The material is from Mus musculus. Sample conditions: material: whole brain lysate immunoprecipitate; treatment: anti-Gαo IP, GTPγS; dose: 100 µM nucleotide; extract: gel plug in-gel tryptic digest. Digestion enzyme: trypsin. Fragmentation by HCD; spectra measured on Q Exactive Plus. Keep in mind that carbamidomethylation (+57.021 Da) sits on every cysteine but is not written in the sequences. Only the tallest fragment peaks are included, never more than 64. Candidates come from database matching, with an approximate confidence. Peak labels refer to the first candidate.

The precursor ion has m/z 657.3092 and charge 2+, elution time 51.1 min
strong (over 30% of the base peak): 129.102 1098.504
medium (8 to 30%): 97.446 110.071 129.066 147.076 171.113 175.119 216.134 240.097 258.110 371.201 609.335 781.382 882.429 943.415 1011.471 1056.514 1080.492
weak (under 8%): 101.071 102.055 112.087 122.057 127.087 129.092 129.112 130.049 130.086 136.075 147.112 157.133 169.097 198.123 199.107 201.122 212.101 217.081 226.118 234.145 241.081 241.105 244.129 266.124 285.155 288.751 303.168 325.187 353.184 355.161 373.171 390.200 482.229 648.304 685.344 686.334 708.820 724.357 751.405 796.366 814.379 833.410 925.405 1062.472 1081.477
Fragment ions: 147.112 (y1 +K), 234.145 (y2 +S), 371.201 (y3 +H), 685.344 (y5 +WQ), 814.379 (y6 +E), 1056.514 (y8 +LE), 258.110 (b2 +EQ), 943.415 (b7), 1080.492 (b8 +H), 129.102 (y1-H2O), 130.086 (y1-NH3), 216.134 (y2-H2O), 796.366 (y6-H2O), 240.097 (b2-H2O), 241.081 (b2-NH3), 353.184 (b3-H2O), 482.229 (b4-H2O), 925.405 (b7-H2O), 1062.472 (b8-H2O), 102.055 (a1), 648.304 (precursor-H2O^2), 101.071 (immonium Q), 110.071 (immonium H)
Shortlist:
* EQLEEWQHSK: 0.99
Modified residues: none
Theoretical neutral mass: 1312.6048 Da
Precursor error: -0.7 ppm
Share of listed intensity explained: 49%
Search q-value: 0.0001